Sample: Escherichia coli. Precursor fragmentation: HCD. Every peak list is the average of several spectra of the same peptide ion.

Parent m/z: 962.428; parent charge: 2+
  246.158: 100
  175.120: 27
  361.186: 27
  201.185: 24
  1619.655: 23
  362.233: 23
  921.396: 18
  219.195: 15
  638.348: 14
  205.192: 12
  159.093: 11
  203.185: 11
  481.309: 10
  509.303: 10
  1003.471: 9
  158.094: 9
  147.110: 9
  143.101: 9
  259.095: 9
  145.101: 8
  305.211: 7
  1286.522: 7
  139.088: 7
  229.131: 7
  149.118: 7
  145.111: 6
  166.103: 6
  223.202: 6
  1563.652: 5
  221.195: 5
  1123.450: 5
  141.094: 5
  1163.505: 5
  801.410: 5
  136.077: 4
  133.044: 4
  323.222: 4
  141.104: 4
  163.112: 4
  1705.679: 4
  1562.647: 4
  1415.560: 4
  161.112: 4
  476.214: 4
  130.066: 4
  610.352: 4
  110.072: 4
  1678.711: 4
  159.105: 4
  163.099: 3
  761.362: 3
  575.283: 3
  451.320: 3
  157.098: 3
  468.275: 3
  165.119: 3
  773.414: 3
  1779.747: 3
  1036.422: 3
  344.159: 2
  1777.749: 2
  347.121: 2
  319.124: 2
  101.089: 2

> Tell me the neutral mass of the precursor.
1922.841 Da, the result of (m/z minus 1.00728) times 2.

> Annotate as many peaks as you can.
175.120 y1, 246.158 y2, 361.186 y3, 476.214 y4, 575.283 y5, 761.362 y6, 921.396 y7, 1036.422 y8, 1123.450 y9, 1286.522 y10, 1415.560 y11, 1562.647 y12, 362.233 b1, 509.303 b2, 638.348 b3, 801.410 b4, 1003.471 b6, 1163.505 b7, 1678.711 b11, 158.094 y1-17, 229.131 y2-17, 344.159 y3-17, 481.309 a2, 610.352 a3, 773.414 a4, 319.124 int(C(+57.02)W-28), 347.121 int(C(+57.02)W), 133.044 imm C(cam), 136.077 imm Y, 159.093 imm W, 305.211 cleaved tag, 1563.652 y12 M+1

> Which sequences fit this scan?
(+304.21)-GFEYSDC(+57.02)WVDDAR
Match probability: 0.99
Other candidates: none found